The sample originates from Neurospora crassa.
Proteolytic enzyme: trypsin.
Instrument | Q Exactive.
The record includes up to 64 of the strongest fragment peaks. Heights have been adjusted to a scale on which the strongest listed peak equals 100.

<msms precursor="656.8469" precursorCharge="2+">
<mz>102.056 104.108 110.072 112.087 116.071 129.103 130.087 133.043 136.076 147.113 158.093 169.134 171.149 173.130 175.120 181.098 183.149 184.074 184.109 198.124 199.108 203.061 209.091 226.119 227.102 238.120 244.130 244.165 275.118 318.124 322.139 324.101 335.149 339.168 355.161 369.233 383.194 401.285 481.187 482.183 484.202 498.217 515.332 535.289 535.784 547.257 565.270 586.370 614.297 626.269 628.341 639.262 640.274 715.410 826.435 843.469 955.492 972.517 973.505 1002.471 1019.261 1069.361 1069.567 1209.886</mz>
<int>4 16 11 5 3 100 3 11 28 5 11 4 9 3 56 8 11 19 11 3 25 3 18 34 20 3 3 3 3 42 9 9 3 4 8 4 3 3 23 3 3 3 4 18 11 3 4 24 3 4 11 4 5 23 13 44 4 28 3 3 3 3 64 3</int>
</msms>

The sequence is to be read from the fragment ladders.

The precursor, m/z 656.8469 with charge state 2+, has neutral mass 1311.679 Da.

For the y series, read from the C-terminus and start from water plus a proton (19.018):
y1 175.120: +156.102 = R
y3 401.285: +226.165 = possibly L/I + L/I
y4 515.332: +114.047 = N
y5 586.370: +71.038 = A
y6 715.410: +129.040 = E
y7 843.469: +128.059 = Q
y8 972.517: +129.048 = E
y9 1069.567: +97.050 = P
From: last y ion; to: whole peptide (MH+); difference: 243.12 = possibly D + K, or G + W, or R + S

Partial sequence: <gap 243.12>PEQEAN<gap 226.165>R.

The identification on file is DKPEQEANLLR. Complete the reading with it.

DK weighs 243.122, for the gap of 243.12.
LL weighs 226.168, for the gap of 226.165.
Its calculated mass is 1311.678 Da, and the precursor gives 1311.679.

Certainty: 0.99
Peak annotations: 102.056 -> E immonium; 112.087 -> R-NH3 immonium; 158.093 -> y1-NH3; 175.120 -> y1; 226.119 -> b2-H2O; 227.102 -> b2-NH3; 244.130 -> b2; 355.161 -> b6-H2O^2; 401.285 -> y3; 484.202 -> int. PEQE; 515.332 -> y4; 535.289 -> y9^2; 586.370 -> y5; 715.410 -> y6; 826.435 -> y7-NH3; 843.469 -> y7; 955.492 -> y8-NH3; 972.517 -> y8; 1069.567 -> y9